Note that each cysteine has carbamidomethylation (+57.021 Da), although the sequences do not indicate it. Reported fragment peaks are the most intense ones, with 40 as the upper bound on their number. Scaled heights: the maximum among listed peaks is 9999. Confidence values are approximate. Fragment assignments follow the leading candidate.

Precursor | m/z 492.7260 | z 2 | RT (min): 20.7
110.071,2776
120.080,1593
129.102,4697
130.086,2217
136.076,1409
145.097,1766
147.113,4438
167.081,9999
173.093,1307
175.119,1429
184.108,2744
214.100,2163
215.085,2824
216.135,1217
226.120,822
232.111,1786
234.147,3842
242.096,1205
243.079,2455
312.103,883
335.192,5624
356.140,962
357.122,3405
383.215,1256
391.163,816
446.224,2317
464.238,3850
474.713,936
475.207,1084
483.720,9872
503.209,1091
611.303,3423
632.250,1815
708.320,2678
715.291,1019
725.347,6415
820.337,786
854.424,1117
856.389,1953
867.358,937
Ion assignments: [(147.113, "y1 +K"), (234.147, "y2 +S"), (335.192, "y3 +T"), (464.238, "y4 +E"), (611.303, "y5 +F"), (725.347, "y6 +N"), (856.389, "y7 +M"), (129.102, "y1-H2O"), (130.086, "y1-NH3"), (216.135, "y2-H2O"), (446.224, "y4-H2O"), (708.320, "y6-NH3"), (242.096, "b2-H2O"), (243.079, "b2-NH3"), (356.140, "b3-H2O"), (357.122, "b3-NH3"), (503.209, "b4-H2O"), (632.250, "b5-H2O"), (820.337, "b7-H2O"), (232.111, "a2"), (483.720, "precursor-H2O(2+)"), (391.163, "int NFE"), (120.080, "Imm-F")]
Putative IDs:
1) QMNFETSK - 0.99
Modified residues: none
Elemental formula: C41H65N11O15S
Explained intensity: 67%
Precursor neutral mass: 983.437 Da

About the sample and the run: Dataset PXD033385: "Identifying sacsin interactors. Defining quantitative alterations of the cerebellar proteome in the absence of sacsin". Organisms in this study: Homo sapiens and Mus musculus. Sample details: strain: C57BL/6; material: cerebellum; genotype: Sacs knockout; extract: whole tissue lysate (8 M urea); method: Orbitrap Exploris 480. Cleaved with trypsin. The spectra were recorded with HCD fragmentation.